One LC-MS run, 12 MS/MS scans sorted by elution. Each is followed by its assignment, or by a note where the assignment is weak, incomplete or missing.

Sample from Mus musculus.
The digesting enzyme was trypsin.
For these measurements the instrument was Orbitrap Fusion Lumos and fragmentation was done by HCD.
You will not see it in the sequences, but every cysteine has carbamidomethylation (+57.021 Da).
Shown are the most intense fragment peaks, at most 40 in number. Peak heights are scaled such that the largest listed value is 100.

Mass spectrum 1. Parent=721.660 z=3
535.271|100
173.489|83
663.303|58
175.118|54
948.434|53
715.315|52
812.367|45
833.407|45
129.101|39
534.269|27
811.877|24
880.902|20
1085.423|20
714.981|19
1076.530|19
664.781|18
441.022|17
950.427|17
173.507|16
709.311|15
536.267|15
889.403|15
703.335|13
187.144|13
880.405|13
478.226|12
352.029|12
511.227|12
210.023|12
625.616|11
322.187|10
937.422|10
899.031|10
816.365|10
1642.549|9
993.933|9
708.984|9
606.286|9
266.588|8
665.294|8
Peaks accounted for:
175.118	y1 +R
478.226	y4 +SSE
606.286	y5 +Q
663.303	y6 +G
833.407	y8 +GL
948.434	y9 +D
1076.530	y10 +K
811.877	y15 2+
880.405	y16 2+ +H
937.422	y17 2+ +N
1085.423	b10
664.781	b12 2+ +KD
993.933	b19 2+
714.981	prec-H2O 3+
715.315	prec-NH3 3+
880.902	y16 2+ M+1
Best match: GTENHGESCLKDGLGQSSER picked at isotope +2
Reliability: confident, 99%
Other contenders: none
Neutral mass: 2161.958 Da (M+2 peak) | Residues whose order the peaks leave open: G1-E3, G6-L10, G13-L14, S17-E19

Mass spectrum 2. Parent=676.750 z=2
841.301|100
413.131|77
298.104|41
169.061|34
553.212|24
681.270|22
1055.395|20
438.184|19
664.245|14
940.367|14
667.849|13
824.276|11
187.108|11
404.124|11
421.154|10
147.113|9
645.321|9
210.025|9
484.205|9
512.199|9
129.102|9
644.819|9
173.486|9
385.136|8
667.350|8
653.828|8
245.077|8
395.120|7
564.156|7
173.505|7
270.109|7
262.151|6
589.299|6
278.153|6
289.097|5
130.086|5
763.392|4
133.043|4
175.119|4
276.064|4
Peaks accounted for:
147.113	y1 +K
278.153	y2 +M
438.184	y3 +C
553.212	y4 +D
681.270	y5 +Q
841.301	y6 +C
421.154	y6 2+
940.367	y7 +V
1055.395	y8 +D
169.061	b2 +AN[-17.0265]
298.104	b3 +E
413.131	b4 +D
512.199	b5 +V
129.102	y1-H2O
130.086	y1-NH3
664.245	y5-NH3
824.276	y6-NH3
395.120	b4-H2O
270.109	a3
385.136	a4
484.205	a5
245.077	int ED
276.064	int DC
289.097	int CQ
404.124	int CQD
564.156	int CQDC
133.043	imm(C(cam))
Best match: AN[-17.0265]EDVCQDCMK
Reliability: likely, 75%
Other contenders: another sequence or form (unlikely, 25%)
Neutral mass: 1351.485 Da

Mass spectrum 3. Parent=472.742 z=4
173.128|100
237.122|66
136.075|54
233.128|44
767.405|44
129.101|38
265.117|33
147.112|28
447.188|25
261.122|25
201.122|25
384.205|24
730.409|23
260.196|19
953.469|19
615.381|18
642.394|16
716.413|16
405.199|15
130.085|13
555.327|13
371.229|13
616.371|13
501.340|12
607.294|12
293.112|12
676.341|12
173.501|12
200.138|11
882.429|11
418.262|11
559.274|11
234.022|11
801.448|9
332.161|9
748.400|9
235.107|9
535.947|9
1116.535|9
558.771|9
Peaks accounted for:
147.112	y1 +K
260.196	y2 +L
501.340	y4 +LQ
615.381	y5 +N
730.409	y6 +N[+0.9840]
801.448	y7 +A
265.117	b2 +TY
129.101	y1-H2O
130.085	y1-NH3
371.229	y3-NH3
237.122	a2
136.075	imm(Y)
Best match: TYEEGLKHEAN[+0.9840]NLQLK
Reliability: likely, 65%
Other contenders: TYEEGLKHEANN[+0.9840]LQLK (unlikely, 25%)
Positional isomers that this scan does not fully resolve.
Neutral mass: 1886.939 Da

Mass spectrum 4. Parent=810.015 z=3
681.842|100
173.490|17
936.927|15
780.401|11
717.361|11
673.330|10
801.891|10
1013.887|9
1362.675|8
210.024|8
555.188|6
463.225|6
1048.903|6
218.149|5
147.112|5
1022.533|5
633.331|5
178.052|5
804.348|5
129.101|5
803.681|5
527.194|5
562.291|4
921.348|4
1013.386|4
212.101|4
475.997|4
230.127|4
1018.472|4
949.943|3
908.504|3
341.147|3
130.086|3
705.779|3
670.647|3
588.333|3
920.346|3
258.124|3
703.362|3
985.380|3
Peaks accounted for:
147.112	y1 +K
218.149	y2 +A
588.333	y6
703.362	y7 +D
1018.472	y10 +GEE
936.927	y17 2+
705.779	b11 2+
985.380	b16 2+
1013.887	b17 2+ +G
129.101	y1-H2O
130.086	y1-NH3
804.348	prec-NH3 3+
Best match: [+43.0058]-MEDHPVREEEDGEEDEGALAK
Reliability: unlikely, 35%
Other contenders: another sequence or form (likely, 65%)
Neutral mass: 2427.023 Da

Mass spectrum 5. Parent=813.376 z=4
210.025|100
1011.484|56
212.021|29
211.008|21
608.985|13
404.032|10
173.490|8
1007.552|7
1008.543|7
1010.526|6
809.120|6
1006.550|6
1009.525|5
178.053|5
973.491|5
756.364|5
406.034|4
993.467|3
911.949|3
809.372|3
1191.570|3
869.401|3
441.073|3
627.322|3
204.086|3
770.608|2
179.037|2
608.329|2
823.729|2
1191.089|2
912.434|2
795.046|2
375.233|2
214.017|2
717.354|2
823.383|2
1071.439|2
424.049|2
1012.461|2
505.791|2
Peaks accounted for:
375.233	y3 +SIR
627.322	y5 +HD
756.364	y6 +E
1191.089	y20 2+
823.383	y21 3+ +S
809.372	b15-H2O 2+
Best match: GNMVDQHSPEEGTRPHFITCTVEHDSIR picked at isotope +1
Reliability: possible, 55%
Other contenders: another sequence or form (possible, 45%)
Neutral mass: 3249.475 Da (M+1 peak)

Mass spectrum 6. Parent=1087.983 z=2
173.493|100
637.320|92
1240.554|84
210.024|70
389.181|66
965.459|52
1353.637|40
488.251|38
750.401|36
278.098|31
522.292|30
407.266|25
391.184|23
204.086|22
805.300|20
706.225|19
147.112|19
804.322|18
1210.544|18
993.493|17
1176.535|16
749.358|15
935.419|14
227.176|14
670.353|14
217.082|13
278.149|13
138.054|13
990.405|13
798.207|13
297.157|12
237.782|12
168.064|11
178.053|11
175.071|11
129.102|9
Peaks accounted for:
147.112	y1 +K
407.266	y3 +LF
522.292	y4 +D
637.320	y5 +N[+0.9840]
750.401	y6 +L
993.493	y8 +NE
1240.554	y10 +SC
1353.637	y11 +I
935.419	b9
129.102	y1-H2O
804.322	b8-H2O
805.300	b8-NH3
Best match: VDTDGNGYISCNELN[+0.9840]DLFK
Reliability: probable, 90%
Other contenders: none
Neutral mass: 2173.951 Da | Residues whose order the peaks leave open: V1-Y8, S10-C11, N12-E13, L17-F18

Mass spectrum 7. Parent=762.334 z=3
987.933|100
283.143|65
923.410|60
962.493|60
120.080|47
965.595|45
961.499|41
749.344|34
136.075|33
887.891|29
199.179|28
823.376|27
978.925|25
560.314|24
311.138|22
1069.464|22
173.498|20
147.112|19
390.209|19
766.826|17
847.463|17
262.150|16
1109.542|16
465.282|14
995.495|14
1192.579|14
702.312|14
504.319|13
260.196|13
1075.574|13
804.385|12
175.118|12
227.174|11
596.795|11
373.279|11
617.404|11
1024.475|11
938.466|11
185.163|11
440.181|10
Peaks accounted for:
175.118	y1 +R
262.150	y2 +S
749.344	y7
1024.475	y9 +FQ
702.312	y12 2+ +E[+21.9819]LD
766.826	y13 2+ +E
823.376	y14 2+ +L
887.891	y15 2+ +E
923.410	y16 2+ +A
987.933	y17 2+ +E
1069.464	y18 2+ +Y
311.138	b2 +FY
440.181	b3 +E
978.925	y17-H2O 2+
283.143	a2
120.080	imm(F)
136.075	imm(Y)
Best match: FYEAELEELDFQGATEESR, carrying a sodium ion in place of a proton (+21.982 Da) at an undetermined site
Reliability: probable, 90%
Other contenders: none
Neutral mass: 2283.980 Da

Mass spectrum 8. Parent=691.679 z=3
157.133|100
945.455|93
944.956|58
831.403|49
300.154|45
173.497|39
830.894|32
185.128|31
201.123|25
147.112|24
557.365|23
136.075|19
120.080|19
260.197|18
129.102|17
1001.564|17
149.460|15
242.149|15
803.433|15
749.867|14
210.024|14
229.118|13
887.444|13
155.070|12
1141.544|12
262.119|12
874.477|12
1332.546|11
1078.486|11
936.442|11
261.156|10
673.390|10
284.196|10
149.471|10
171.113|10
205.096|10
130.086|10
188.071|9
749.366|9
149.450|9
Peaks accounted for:
147.112	y1 +K
260.197	y2 +L
557.365	y5 +SPL
803.433	y7 +MD
874.477	y8 +A
749.366	y14 2+
830.894	y15 2+ +Y
887.444	y16 2+ +I
944.956	y17 2+ +D
185.128	b2 +AI
300.154	b3 +D
129.102	y1-H2O
130.086	y1-NH3
936.442	b8-H2O
157.133	a2
201.123	int ID-CO
229.118	int ID
136.075	imm(Y)
749.867	y14 2+ M+1
831.403	y15 2+ M+1
945.455	y17 2+ M+1
Best match: AIDIYEQVGTSAMDSPLLK with a sodium ion in place of a proton (+21.982 Da); the site is not settled
Reliability: probable, 90%
Other contenders: none
Neutral mass: 2072.015 Da

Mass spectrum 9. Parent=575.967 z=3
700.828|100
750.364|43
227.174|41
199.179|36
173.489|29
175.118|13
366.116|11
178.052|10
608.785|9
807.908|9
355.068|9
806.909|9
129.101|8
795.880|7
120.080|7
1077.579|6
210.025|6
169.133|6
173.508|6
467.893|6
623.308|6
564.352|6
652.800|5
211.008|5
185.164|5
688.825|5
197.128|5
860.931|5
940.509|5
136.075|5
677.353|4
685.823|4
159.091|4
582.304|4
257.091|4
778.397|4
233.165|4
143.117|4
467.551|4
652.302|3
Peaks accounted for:
175.118	y1 +R
564.352	y4 +IYL
608.785	y10 2+
652.302	y11 2+ +S
700.828	y12 2+ +P
750.364	y13 2+ +V
806.909	y14 2+ +L
227.174	b2 +LL
199.179	a2
169.133	int VP-CO
197.128	int VP
136.075	imm(Y)
652.800	y11 2+ M+1
Best match: LLVPSPEGMSEIYLR + a sodium ion in place of a proton (+21.982 Da) (site open)
Reliability: probable, 90%
Other contenders: none
Neutral mass: 1724.879 Da

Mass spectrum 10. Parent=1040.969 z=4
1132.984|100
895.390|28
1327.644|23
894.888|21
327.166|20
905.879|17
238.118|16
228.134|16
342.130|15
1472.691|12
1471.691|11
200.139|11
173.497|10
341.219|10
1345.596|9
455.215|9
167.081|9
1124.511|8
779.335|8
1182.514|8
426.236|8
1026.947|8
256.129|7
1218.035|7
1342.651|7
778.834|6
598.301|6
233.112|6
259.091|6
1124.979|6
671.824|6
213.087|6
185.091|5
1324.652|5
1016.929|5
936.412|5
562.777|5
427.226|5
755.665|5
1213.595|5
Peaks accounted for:
233.112	y2 +VD
936.412	y8
905.879	y16 2+
1026.947	y18 2+ +EI
1132.984	y20 2+ +PD
1182.514	y21 2+ +V
1218.035	y22 2+ +A
1345.596	y25 2+ +PSA
341.219	b4
1213.595	b12
1342.651	b13 +E
1471.691	b14 +E
167.081	int PS-H2O
185.091	int PS
213.087	int PD
228.134	int GLG
238.118	int PSA-H2O
256.129	int PSA
259.091	int EE
327.166	int PSAA
342.130	int PDE
426.236	int PSAAV
455.215	int PDEI
1472.691	b14 M+1
Best match: LGLGIDEDEVTAEEPSAAVPDEIPPLEGDEDASRMEEVD with a sodium ion in place of a proton (+21.982 Da) (unlocalised)
Reliability: possible, 40%
Other contenders: another sequence or form (possible, 60%)
Neutral mass: 4159.847 Da

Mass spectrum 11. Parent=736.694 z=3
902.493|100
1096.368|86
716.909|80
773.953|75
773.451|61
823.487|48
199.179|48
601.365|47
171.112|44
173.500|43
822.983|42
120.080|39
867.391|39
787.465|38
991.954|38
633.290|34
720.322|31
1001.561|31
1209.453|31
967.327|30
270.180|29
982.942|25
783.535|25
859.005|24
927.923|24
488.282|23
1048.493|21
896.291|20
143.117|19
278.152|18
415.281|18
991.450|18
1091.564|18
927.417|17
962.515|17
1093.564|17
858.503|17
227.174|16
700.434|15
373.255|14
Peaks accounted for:
278.152	y2 +MK
633.290	y5 +PEE
720.322	y6 +S
867.391	y7 +F
927.417	y15 2+
991.450	y16 2+ +Q
227.174	b2 +IL
1093.564	b9
982.942	y16-NH3 2+
199.179	a2
120.080	imm(F)
927.923	y15 2+ M+1
991.954	y16 2+ M+1
Best match: ILQNIQVFDFTFSPEEMK plus a sodium ion in place of a proton (+21.982 Da), site not determined
Reliability: possible, 40%
Other contenders: another sequence or form (possible, 60%)
Neutral mass: 2207.060 Da

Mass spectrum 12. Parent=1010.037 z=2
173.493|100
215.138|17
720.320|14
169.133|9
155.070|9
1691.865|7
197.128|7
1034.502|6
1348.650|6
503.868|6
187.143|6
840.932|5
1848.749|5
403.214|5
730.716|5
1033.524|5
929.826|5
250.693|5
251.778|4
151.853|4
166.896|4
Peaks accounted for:
403.214	y3 +PMR
720.320	y6 +GME
1033.524	y9 +SIL
1348.650	y12 +SDL
1691.865	y15 +PVF
215.138	b2 +TI
197.128	b2-H2O
187.143	a2
Best match: TIIPVFSDLSILGMEPMR
Reliability: probable, 90%
Other contenders: none
Neutral mass: 2018.059 Da | Residues whose order the peaks leave open: T1-I2, P4-F6, S7-L9, S10-L12, G13-E15, P16-R18